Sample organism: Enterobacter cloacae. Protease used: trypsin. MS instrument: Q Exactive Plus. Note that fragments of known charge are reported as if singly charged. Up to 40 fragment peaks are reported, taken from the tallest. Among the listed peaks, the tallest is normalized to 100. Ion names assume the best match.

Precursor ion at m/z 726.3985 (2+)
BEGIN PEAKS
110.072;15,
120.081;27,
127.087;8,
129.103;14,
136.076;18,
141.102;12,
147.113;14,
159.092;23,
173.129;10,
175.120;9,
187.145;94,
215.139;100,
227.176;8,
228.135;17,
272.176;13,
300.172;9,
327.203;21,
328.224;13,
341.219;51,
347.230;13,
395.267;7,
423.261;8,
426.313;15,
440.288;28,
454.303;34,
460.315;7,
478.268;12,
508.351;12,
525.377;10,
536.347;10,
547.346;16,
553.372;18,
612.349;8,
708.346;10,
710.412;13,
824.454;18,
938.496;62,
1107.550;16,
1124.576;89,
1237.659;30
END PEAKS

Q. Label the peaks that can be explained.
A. 147.113 -> y1+, 347.230 -> y3+, 460.315 -> y4+, 547.346 -> y5+, 710.412 -> y6+, 824.454 -> y7+, 938.496 -> y8+, 1124.576 -> y9+, 1237.659 -> y10+, 215.139 -> b2+, 328.224 -> b3+, 129.103 -> y1-H2O+, 1107.550 -> y9-NH3+, 187.145 -> a2+, 227.176 -> int(LI), 272.176 -> int(IW-CO), 300.172 -> int(IW), 136.076 -> imm(Y), 159.092 -> imm(W)

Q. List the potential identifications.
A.
  TLIWNNYSLSIK | near certain, 99%

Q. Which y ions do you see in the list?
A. y1, y3, y4, y5, y6, y7, y8, y9 and y10.

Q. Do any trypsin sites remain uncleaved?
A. It has none.

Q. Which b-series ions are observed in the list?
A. b2 and b3.

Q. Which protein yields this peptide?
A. Glycosyltransferase family 4 protein (HWQ14_12980, A0A7H8UF14), residues 331 to 342.